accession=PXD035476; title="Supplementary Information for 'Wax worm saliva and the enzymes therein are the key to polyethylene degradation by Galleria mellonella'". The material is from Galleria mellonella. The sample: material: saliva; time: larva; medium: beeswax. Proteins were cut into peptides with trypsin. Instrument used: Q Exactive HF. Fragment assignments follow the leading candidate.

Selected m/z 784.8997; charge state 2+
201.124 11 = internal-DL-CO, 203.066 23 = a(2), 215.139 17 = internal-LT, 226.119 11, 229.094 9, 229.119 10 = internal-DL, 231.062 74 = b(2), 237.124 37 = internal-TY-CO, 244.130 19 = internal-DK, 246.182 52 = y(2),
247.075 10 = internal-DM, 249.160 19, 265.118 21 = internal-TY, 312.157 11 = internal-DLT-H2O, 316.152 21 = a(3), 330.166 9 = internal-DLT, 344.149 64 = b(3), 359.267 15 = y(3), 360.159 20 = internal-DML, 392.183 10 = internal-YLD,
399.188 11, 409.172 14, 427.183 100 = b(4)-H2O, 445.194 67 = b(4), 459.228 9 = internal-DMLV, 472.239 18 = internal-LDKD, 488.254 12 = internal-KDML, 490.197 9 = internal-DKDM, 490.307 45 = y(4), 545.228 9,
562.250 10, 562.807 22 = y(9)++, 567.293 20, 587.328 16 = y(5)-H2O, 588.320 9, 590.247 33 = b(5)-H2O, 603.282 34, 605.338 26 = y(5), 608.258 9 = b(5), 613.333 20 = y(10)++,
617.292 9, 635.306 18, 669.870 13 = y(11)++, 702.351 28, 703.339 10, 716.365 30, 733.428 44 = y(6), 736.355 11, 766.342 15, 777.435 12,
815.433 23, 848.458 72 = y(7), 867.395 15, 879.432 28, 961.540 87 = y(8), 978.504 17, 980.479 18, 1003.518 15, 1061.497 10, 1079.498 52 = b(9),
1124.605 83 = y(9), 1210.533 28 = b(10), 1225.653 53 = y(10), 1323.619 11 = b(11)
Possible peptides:
1. DDLTYLDKDMLVK | 99%
Mods: none | Elemental formula: C69H113N15O24S | Calculated monoisotopic mass: 1567.7804 Da | Backbone bonds with an ion: 10 of 12 | Stretches of unproven order: V12-K13